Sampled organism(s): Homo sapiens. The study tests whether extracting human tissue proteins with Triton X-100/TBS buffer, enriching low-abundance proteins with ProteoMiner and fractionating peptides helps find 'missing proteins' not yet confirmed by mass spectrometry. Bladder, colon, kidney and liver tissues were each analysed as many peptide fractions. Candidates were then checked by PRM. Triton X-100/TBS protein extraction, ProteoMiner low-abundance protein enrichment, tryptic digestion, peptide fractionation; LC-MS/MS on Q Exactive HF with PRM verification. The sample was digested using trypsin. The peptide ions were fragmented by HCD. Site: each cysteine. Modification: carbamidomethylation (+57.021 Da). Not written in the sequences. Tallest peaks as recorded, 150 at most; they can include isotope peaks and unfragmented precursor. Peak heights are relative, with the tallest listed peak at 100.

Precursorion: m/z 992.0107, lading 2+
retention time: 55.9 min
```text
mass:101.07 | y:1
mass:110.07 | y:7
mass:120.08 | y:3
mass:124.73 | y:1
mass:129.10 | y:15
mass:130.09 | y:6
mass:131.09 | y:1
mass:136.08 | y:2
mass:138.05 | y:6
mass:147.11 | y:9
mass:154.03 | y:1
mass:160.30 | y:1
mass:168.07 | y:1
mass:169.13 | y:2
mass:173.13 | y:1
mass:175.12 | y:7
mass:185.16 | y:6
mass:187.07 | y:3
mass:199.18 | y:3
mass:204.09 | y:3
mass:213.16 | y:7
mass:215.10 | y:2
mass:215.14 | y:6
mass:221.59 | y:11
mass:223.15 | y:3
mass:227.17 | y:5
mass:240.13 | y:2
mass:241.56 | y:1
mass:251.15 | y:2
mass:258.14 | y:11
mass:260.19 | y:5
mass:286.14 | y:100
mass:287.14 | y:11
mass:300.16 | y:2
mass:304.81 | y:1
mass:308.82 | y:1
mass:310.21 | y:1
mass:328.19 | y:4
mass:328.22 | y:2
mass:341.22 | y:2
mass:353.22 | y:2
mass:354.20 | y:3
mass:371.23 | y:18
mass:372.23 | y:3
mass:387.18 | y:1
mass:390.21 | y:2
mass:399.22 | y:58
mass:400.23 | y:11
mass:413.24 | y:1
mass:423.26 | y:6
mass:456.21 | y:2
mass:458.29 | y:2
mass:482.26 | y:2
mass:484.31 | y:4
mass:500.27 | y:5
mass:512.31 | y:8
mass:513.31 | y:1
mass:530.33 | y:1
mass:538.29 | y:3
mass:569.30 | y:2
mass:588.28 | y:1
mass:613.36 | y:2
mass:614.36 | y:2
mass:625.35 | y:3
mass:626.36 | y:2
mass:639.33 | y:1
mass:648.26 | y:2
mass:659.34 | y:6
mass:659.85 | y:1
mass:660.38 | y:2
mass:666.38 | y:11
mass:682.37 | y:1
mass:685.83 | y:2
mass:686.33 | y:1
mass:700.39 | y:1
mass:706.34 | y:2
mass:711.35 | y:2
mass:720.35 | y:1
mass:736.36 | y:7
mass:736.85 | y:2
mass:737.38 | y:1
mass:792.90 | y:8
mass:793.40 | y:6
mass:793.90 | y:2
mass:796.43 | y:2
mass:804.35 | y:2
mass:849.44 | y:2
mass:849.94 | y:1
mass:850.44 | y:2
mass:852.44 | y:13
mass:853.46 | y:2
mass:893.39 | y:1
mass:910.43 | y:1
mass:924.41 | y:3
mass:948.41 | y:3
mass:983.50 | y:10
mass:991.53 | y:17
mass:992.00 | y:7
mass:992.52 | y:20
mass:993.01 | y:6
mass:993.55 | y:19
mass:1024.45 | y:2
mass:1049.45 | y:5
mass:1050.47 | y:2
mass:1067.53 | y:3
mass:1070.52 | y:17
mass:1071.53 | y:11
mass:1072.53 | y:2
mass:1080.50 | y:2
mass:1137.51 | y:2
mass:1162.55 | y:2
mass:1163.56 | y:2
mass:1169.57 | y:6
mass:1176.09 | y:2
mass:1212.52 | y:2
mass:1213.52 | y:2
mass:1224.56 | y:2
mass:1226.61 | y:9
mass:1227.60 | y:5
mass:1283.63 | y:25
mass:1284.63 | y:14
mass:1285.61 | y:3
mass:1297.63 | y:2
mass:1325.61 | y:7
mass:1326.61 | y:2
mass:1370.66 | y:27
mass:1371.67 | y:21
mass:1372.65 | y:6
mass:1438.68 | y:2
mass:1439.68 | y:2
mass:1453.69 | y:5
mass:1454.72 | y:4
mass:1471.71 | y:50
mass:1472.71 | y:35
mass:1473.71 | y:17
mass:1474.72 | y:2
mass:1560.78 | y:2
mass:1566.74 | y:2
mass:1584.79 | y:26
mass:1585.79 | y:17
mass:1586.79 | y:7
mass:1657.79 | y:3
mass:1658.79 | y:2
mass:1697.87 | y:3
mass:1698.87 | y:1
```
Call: ADVIITSGGVSMGEKDYLK
Match confidence: high
Modified residues: none
Formula: C86H143N21O30S
Theoretical neutral mass: 1982.0030 Da
Precursor error: +1.9 ppm
Source protein: Gephyrin (GPHN, Q9NQX3)
Location: 565-583
Taxon: Homo sapiens
Peaks accounted for: y1-H2O at 129.10 | y1-NH3 at 130.09 | Imm-Y at 136.08 | y1 at 147.11 | int(VI-CO) at 185.16 | b2 at 187.07 | int(II-CO) at 199.18 | int(VI) at 213.16 | int(DV) at 215.10 | int(IT) at 215.14 | int(II) at 227.17 | a3 at 258.14 | y2 at 260.19 | b3 at 286.14 | b3 isotope at 287.14 | int(IIT-H2O) at 310.21 | int(DVI) at 328.19 | int(IIT) at 328.22 | a4 at 371.23 | a4 isotope at 372.23 | b4 at 399.22 | b4 isotope at 400.23 | y3 at 423.26 | a5 at 484.31 | b5 at 512.31 | b5 isotope at 513.31 | y4 at 538.29 | b6 at 613.36 | y5 at 666.38 | b7-H2O at 682.37 | y13++ at 685.83 | b7 at 700.39 | y14++ at 736.36 | y15++ at 792.90 | y15++ isotope at 793.40 | y15++ 2nd isotope at 793.90 | b9-H2O at 796.43 | y16++ at 849.44 | y16++ isotope at 849.94 | y16++ 2nd isotope at 850.44 | y7 at 852.44 | b18-NH3++ at 910.43 | y8 at 983.50 | y9 at 1070.52 | y9 isotope at 1071.53 | y9 2nd isotope at 1072.53 | y10 at 1169.57 | y11 at 1226.61 | y12 at 1283.63 | y12 isotope at 1284.63 | y13 at 1370.66 | y13 isotope at 1371.67 | y14-H2O at 1453.69 | y14 at 1471.71 | y14 isotope at 1472.71 | y14 2nd isotope at 1473.71 | y14 3rd isotope at 1474.72 | b16 at 1560.78 | y15 at 1584.79 | y15 isotope at 1585.79 | y15 2nd isotope at 1586.79 | y16 at 1697.87 | y16 isotope at 1698.87